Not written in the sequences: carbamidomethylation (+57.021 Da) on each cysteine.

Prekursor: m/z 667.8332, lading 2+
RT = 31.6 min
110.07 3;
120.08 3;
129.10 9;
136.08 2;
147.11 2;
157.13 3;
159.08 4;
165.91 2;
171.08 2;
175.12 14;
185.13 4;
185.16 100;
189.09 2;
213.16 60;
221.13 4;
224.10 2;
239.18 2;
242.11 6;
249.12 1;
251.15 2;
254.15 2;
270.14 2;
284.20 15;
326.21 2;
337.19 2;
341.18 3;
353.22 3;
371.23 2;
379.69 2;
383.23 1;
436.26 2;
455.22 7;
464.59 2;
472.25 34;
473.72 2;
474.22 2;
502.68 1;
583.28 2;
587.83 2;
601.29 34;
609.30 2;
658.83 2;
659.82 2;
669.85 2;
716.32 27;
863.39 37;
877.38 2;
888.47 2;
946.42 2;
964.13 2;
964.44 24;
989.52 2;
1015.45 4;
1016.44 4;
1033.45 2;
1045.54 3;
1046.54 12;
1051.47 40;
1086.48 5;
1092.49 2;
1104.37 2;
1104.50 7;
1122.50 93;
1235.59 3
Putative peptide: VIASTFDEPAER
How sure: secure
Modifications: none
Precursor mass error: +0.3 ppm
Intensity explained: 85%
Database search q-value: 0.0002
Protein: Transcription termination factor Rho (rho, A0A2D3LNI0)
Protein's organism: Prevotella intermedia
Measured neutral mass: 1333.652 Da
Peptide ends: one end was not made by the enzyme
Residues the ladder does not order: P9-E11
Fragment ions: {"175.12": "y1 +R", "472.25": "y4 +PAE", "601.29": "y5 +E", "716.32": "y6 +D", "863.39": "y7 +F", "964.44": "y8 +T", "1051.47": "y9 +S", "1122.50": "y10 +A", "1235.59": "y11 +I", "213.16": "b2 +VI", "284.20": "b3 +A", "371.23": "b4 +S", "455.22": "y4-NH3", "583.28": "y5-H2O", "946.42": "y8-H2O", "473.72": "y8-H2O++", "1033.45": "y9-H2O", "1104.50": "y10-H2O", "609.30": "y11-H2O++", "353.22": "b4-H2O", "185.16": "a2", "658.83": "p-H2O++", "157.13": "internal-IA-CO", "159.08": "internal-AS", "171.08": "internal-ST-H2O", "185.13": "internal-IA", "189.09": "internal-ST", "221.13": "internal-TF-CO", "249.12": "internal-TF", "120.08": "Imm-F"}

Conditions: organism=Prevotella intermedia ATCC 25611 = DSM 20706. The sample: strain: ATCC 25611. Peptides were produced with trypsin as the protease. Acquisition was done on Orbitrap Fusion Lumos.